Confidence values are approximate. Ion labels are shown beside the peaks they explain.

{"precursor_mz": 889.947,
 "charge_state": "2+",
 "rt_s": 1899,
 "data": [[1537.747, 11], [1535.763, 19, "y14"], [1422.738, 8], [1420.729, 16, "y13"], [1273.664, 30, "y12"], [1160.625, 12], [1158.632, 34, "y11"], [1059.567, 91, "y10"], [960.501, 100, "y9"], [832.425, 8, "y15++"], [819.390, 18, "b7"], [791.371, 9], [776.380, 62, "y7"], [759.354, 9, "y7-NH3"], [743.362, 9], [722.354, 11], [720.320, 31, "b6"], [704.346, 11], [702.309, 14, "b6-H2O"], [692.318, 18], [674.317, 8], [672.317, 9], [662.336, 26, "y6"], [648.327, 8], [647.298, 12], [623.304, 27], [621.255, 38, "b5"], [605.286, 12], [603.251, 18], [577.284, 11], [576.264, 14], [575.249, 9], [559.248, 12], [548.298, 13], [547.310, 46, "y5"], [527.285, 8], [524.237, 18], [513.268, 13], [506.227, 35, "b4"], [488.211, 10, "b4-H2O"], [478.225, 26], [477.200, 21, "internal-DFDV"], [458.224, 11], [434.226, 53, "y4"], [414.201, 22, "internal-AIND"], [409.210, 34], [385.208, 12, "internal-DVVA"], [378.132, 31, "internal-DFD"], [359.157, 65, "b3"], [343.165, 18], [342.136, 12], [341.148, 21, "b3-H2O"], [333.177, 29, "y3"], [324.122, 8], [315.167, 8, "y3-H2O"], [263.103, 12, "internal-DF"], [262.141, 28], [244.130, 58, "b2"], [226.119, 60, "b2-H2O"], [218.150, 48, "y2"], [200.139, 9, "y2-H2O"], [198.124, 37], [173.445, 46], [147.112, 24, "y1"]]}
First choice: N(+0.98)KDFDVVAINDLTDAK - 98%
PTMs: deamidation on N1; Elemental formula: C77H123N19O29; Monoisotopic mass: 1777.8734 Da; Intensity explained: 68%; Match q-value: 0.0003; Protein: Glyceraldehyde-3-phosphate dehydrogenase (gap, D5RAR0); Species: Fusobacterium nucleatum; Residues the ladder does not order: A8-I9

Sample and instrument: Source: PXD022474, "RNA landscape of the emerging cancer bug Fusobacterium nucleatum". Biological source: Fusobacterium nucleatum subsp. nucleatum ATCC 23726. Sample details: strain: ATCC 23726. Digestion of the proteins employed trypsin. These are HCD spectra acquired on Orbitrap Fusion.